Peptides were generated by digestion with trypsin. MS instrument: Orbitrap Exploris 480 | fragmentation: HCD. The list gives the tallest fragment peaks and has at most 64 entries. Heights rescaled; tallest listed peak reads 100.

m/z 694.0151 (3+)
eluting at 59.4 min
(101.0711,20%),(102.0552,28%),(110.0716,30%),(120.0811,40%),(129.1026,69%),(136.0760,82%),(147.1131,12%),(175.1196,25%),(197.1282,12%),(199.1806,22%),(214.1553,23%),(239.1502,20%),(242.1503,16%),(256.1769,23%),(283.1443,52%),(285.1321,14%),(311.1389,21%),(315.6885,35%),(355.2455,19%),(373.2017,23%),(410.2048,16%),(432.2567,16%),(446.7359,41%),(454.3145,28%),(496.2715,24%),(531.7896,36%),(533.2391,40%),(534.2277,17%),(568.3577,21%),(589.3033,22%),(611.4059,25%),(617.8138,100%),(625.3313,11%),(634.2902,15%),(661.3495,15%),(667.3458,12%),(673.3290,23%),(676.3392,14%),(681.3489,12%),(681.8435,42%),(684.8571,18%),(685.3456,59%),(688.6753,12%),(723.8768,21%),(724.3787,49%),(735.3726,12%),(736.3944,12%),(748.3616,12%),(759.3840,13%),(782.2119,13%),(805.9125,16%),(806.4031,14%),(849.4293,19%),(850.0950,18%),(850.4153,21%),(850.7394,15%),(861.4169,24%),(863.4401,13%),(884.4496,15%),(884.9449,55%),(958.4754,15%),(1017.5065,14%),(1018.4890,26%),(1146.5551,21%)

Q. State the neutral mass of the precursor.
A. Applying (m/z − 1.00728) × 3 yields 2079.023 Da.

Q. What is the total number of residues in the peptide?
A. It contains 18 residues.

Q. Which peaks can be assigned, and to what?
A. y1 +R = 175.12; y5++ = 315.69; y6++ +D = 373.20; y7++ +F = 446.74; y8++ +V = 496.27; y9++ +A = 531.79; y12++ +QGN = 681.35; b2 +VR = 256.18; b3 +V = 355.25; b4 +V = 454.31; b5 +N = 568.36; b2-NH3 = 239.15; b2-NH3++ = 120.08; imm. Q = 101.07; imm. E = 102.06

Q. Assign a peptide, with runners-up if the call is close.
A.
- VRVVNC[Trioxidation]QGNAVFDGELRR, probability 90%

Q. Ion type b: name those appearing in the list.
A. b2, b3, b4 and b5.

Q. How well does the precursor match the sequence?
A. Theoretical m/z = 694.0166, thus error = -2.2 ppm.